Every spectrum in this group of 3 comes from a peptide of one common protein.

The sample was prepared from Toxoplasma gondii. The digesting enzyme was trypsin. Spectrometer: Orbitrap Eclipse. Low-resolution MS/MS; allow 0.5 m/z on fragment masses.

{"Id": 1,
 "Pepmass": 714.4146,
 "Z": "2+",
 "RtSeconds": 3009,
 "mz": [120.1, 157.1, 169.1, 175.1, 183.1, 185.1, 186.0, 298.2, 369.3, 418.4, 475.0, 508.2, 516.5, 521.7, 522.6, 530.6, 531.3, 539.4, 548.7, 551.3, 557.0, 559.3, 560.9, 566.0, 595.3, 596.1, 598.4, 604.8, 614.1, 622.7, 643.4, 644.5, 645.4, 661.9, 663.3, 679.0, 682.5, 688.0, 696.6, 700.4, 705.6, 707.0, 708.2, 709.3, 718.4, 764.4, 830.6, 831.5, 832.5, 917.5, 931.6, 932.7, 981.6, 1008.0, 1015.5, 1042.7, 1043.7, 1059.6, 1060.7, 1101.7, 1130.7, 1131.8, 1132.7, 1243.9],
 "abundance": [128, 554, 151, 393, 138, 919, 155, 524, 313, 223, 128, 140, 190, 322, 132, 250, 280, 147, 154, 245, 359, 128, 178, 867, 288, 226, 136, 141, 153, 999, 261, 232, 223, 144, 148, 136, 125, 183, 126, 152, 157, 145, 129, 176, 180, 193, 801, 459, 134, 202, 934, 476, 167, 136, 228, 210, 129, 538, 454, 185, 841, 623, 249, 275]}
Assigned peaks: y1+ +R at 175.1 | y3+ +KD at 418.4 | y4+ +L at 531.3 | y5+ +L at 644.5 | y7+ +GE at 830.6 | y8+ +T at 931.6 | y9+ +Q at 1059.6 | y9++ at 530.6 | y10+ +A at 1130.7 | y10++ at 566.0 | y11+ +I at 1243.9 | y11++ at 622.7 | y12++ +L at 679.0 | b2+ +AL at 185.1 | b3+ +I at 298.2 | b4+ +A at 369.3 | b6+ +QT at 598.4 | y9-NH3+ at 1042.7 | a2+ or y1-H2O+ at 157.1 | precursor-H2O++ at 705.6 | y7+ M+1 at 831.5 | y8+ M+1 at 932.7 | y9-NH3+ M+1 at 1043.7 | y9+ M+1 at 1060.7 | y10+ M+1 at 1131.8
Ranked matches:
* ALIAQTGELLKDR - 0.99

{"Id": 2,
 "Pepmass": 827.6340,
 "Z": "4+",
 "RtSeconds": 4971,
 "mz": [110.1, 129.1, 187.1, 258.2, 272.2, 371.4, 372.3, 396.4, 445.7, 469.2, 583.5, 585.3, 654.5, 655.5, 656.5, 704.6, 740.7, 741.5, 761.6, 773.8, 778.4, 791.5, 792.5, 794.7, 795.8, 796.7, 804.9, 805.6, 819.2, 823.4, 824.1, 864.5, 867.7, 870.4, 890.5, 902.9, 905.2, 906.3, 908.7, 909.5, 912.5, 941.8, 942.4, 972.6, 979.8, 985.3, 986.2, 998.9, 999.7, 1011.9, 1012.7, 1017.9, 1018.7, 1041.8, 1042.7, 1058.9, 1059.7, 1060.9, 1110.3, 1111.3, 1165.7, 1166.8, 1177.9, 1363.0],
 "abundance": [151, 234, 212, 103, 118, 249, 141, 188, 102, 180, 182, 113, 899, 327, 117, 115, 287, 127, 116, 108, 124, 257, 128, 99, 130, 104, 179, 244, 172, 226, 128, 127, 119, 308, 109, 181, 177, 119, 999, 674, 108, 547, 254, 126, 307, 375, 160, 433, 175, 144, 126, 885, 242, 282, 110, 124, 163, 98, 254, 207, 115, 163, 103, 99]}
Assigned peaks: y3+ +PVR at 371.4 | y6+ +PGE at 654.5 | y7+ +H at 791.5 | y7++ at 396.4 | y8+ +V at 890.5 | y10+ +C[Carbamidomethyl]D at 1165.7 | y10++ at 583.5 | y12++ +LE at 704.6 | y13++ +N at 761.6 | y16++ +SIS at 905.2 | y17++ +C[Carbamidomethyl] at 985.3 | y18++ +L at 1041.8 | y19++ +H at 1110.3 | y19+++ at 740.7 | y20++ +L at 1166.8 | y20+++ at 778.4 | y22+++ +EF at 870.4 | y23+++ +D at 908.7 | y24+++ +V at 941.8 | y27+++ +GGN at 1017.9 | b2+ +AG at 129.1 | b3+ +E at 258.2 | b7+ at 585.3 | b6-NH3+ at 469.2 | y25+++ or b27+++ at 979.8 | y26+++ or b19-H2O++ at 998.9 | precursor-H2O++++ at 823.4 | imm H at 110.1 | y6+ M+1 at 655.5 | y7+ M+1 at 792.5
Ranked matches:
* AGEGGNVDEFLHLC[Carbamidomethyl]SISNLEC[Carbamidomethyl]DVHPGEPVR - 0.99

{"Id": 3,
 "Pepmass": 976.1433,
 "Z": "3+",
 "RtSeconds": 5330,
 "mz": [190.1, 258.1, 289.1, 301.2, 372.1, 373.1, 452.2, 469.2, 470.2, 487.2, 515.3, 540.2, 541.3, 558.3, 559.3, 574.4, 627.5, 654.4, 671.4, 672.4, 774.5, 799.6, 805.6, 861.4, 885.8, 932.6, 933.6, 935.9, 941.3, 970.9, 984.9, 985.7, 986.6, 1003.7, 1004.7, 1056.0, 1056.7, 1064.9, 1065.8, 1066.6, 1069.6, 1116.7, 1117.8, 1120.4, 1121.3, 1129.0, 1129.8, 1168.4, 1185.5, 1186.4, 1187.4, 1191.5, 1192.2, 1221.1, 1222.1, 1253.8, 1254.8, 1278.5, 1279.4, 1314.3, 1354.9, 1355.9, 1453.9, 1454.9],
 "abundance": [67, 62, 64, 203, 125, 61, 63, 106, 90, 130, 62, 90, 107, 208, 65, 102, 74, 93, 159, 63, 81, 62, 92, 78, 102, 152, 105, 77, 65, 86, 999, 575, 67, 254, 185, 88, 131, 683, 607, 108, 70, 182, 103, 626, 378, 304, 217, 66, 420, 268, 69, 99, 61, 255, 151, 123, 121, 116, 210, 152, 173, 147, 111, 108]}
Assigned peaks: y3+ +GGR at 289.1 | y6+ +ATL at 574.4 | y8+ +TV at 774.5 | y9+ +S at 861.4 | y10+ +A at 932.6 | y11+ +A at 1003.7 | y12+ +L at 1116.7 | y13+ +H at 1253.8 | y13++ at 627.5 | y14+ +T at 1354.9 | y15+ +V at 1453.9 | y17++ +GV at 805.6 | y18++ +C[Carbamidomethyl] at 885.8 | y20++ +PT at 984.9 | y21++ +C[Carbamidomethyl] at 1064.9 | y22++ +Q at 1129.0 | y23++ +L at 1185.5 | y24++ +A at 1221.1 | y25++ +D at 1278.5 | b3+ +DGQ at 301.2 | b4+ +A at 372.1 | b5+ +D at 487.2 | b6+ +A at 558.3 | b7+ +L at 671.4 | b8+ +Q at 799.6 | b5-H2O+ at 469.2 | b6-H2O+ at 540.2 | b6-NH3+ at 541.3 | b7-NH3+ at 654.4 | b6+ M+1 at 559.3 | b7+ M+1 at 672.4 | y10+ M+1 at 933.6 | y11+ M+1 at 1004.7 | y12+ M+1 at 1117.8 | y13+ M+1 at 1254.8 | y14+ M+1 at 1355.9 | y15+ M+1 at 1454.9
Ranked matches:
* DGQADALQC[Carbamidomethyl]PTC[Carbamidomethyl]GVVTHLAASTVATLGGR - 0.99

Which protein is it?
B-box zinc finger domain-containing protein (TGME49_299190, A0A125YX97).

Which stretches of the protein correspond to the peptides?
DGQADALQCPTCGVVTHLAASTVATLGGR (163-191), AGEGGNVDEFLHLCSISNLECDVHPGEPVR (410-439), ALIAQTGELLKDR (519-531).

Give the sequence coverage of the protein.
The peptides include 72 of the 750 residues of the protein (10%).